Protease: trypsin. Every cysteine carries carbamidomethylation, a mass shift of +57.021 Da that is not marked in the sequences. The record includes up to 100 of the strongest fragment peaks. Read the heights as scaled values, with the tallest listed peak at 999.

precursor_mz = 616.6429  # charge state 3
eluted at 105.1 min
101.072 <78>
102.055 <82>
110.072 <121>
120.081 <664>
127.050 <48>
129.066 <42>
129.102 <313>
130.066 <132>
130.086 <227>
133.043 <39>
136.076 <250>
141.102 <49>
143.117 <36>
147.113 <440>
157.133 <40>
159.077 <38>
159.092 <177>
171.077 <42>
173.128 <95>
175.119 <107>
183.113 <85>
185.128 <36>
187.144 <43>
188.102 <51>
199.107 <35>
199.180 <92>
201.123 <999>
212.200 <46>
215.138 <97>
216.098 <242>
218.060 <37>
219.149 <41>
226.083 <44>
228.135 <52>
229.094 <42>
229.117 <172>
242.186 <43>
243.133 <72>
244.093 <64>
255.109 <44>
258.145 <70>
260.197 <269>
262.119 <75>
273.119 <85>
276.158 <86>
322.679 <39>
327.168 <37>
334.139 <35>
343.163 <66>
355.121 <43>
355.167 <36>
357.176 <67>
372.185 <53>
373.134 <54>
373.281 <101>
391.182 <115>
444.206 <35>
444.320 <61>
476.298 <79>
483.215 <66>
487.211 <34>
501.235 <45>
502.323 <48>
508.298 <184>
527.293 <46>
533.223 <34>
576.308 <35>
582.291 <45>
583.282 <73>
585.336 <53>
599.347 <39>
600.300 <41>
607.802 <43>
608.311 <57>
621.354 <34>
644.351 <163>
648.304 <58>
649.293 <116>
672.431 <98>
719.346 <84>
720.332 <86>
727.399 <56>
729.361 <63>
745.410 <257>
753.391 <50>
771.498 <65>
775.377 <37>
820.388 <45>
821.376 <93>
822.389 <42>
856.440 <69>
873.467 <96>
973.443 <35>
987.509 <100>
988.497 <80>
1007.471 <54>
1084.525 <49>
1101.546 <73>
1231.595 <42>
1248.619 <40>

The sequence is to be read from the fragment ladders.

In neutral form, the 3+ precursor at m/z 616.6429 has a mass of 1846.907 Da.

y series (read from the C-terminus; start 19.018, water plus a proton):
y1 147.113: +128.095 = K
y2 260.197: +113.084 = L/I
y3 373.281: +113.084 = L/I
y4 502.323: +129.042 = E
y6 745.410: +243.087 = maybe D + Q, or E + N, or G + W; order not shown
y7 873.467: +128.057 = Q
y8 987.509: +114.042 = N
y9 1101.546: +114.037 = N
y10 1248.619: +147.073 = F
From the last y ion to the intact peptide (MH+): 599.30 = an unread stretch

The b ions, taken from the N-terminus, build up from a proton (1.007):
b2 229.117: +228.110 = maybe D + L/I, or E + V, or M + P; order not shown
b3 343.163: +114.046 = N
b4 444.206: +101.043 = T
b5 501.235: +57.029 = G
b6 600.300: +99.065 = V

Sequence with mass gaps: <228.110>NTGVFNNQ<243.087>ELLK. Any L could be I.

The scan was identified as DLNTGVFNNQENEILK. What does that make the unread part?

The gap of 228.110 is DL, calculated 228.111.
The gap of 243.087 is EN, calculated 243.086.
Its calculated mass is 1846.906 Da, and the precursor gives 1846.907.

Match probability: 0.99
Assigned peaks:
Imm-Q 101.07
Imm-E 102.06
Imm-F 120.08
y1-18 129.10
y1-17 130.09
y1 147.11
TG internal 159.08
y3^2 187.14
NT-28 internal 188.10
a2 201.12
EI-28 internal 215.14
NT internal 216.10
EN-18 internal 226.08
LN internal 228.14
NN internal 229.09
b2 229.12
y2-18 242.19
EI internal 243.13
EN internal 244.09
NTG-18 internal 255.11
TGV internal 258.15
y2 260.20
FN internal 262.12
NTG internal 273.12
b3 343.16
NEI internal 357.18
NTGV internal 372.19
ENE internal 373.13
y3 373.28
b4 444.21
b5-18 483.22
b5 501.24
y4 502.32
b6-18 582.29
y5-17 599.35
b6 600.30
y6-18 727.40
b7-18 729.36
y6 745.41
y13^2 753.39
y7-17 856.44
y7 873.47
y8 987.51
y9-17 1084.53
y9 1101.55
y10-17 1231.60
y10 1248.62